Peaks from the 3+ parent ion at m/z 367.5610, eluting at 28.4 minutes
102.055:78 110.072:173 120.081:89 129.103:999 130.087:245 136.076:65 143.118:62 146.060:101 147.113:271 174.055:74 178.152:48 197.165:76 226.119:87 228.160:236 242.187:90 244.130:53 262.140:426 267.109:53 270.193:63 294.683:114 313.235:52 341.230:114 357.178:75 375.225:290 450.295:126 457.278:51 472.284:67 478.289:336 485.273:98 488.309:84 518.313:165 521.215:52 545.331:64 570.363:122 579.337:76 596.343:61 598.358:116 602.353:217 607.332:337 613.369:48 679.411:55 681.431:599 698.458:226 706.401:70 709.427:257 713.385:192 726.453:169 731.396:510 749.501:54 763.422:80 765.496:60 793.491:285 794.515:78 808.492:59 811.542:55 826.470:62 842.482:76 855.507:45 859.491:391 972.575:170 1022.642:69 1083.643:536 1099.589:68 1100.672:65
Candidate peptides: {"KLKEGGLIDK": "99%"}
Precursor mass error: +1.0 ppm
Share of listed intensity explained: 49%
Bond coverage: 9 of 9
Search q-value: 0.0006
Source protein: Histone acetyltransferase KAT2A (KAT2A, Q92830)
Species: Homo sapiens
Measured neutral mass: 1099.661 Da
Fragment matches:
147.113: y1
262.140: y2
375.225: y3
488.309: y4
545.331: y5
602.353: y6
731.396: y7
859.491: y8
972.575: y9
242.187: b2
613.369: b6
726.453: b7
129.103: y1-H2O
130.087: y1-NH3
244.130: y2-H2O
713.385: y7-H2O
596.343: b6-NH3
709.427: b7-NH3
698.458: a7
1100.672: prec
357.178: int(EGGL)
102.055: Imm-E

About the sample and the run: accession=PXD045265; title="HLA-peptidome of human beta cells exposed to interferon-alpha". The sample derives from Homo sapiens. Which protease was used? None; the peptides were measured undigested. Acquisition instrument: Q Exactive HF.